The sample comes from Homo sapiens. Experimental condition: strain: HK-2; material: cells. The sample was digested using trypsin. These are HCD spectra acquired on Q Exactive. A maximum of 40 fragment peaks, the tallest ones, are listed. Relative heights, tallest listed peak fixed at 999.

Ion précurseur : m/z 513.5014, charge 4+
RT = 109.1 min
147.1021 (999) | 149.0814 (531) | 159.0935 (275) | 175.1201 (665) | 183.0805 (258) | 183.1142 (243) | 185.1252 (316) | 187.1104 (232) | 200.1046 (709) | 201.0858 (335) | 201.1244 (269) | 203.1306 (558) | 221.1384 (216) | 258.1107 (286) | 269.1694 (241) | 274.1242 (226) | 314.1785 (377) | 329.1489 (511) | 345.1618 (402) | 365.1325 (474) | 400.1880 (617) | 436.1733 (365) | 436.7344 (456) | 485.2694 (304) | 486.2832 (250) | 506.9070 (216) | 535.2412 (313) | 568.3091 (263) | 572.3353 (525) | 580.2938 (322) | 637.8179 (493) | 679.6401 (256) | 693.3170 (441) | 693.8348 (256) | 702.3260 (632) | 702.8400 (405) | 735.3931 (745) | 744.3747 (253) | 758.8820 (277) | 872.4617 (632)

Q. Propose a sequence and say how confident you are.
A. FGC(+57.02)AVIEDTWHYFLHR - 0.99

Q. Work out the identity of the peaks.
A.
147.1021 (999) unassigned | 149.0814 (531) unassigned | 159.0935 (275) Imm-W | 175.1201 (665) y1+ | 183.0805 (258) unassigned | 183.1142 (243) unassigned | 185.1252 (316) unassigned | 187.1104 (232) unassigned | 200.1046 (709) unassigned | 201.0858 (335) unassigned | 201.1244 (269) unassigned | 203.1306 (558) unassigned | 221.1384 (216) unassigned | 258.1107 (286) unassigned | 269.1694 (241) unassigned | 274.1242 (226) unassigned | 314.1785 (377) unassigned | 329.1489 (511) unassigned | 345.1618 (402) unassigned | 365.1325 (474) b3+ | 400.1880 (617) unassigned | 436.1733 (365) b4+ | 436.7344 (456) y6++ | 485.2694 (304) unassigned | 486.2832 (250) unassigned | 506.9070 (216) unassigned | 535.2412 (313) b5+ | 568.3091 (263) unassigned | 572.3353 (525) y4+ | 580.2938 (322) y8++ | 637.8179 (493) y9++ | 679.6401 (256) unassigned | 693.3170 (441) y10-H2O++ | 693.8348 (256) y10-NH3++ | 702.3260 (632) y10++ | 702.8400 (405) unassigned | 735.3931 (745) y5+ | 744.3747 (253) unassigned | 758.8820 (277) y11++ | 872.4617 (632) y6+

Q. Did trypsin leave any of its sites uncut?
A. None present.

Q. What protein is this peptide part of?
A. Methylsterol monooxygenase 1 (MSMO1, Q15800), residues 143 to 158.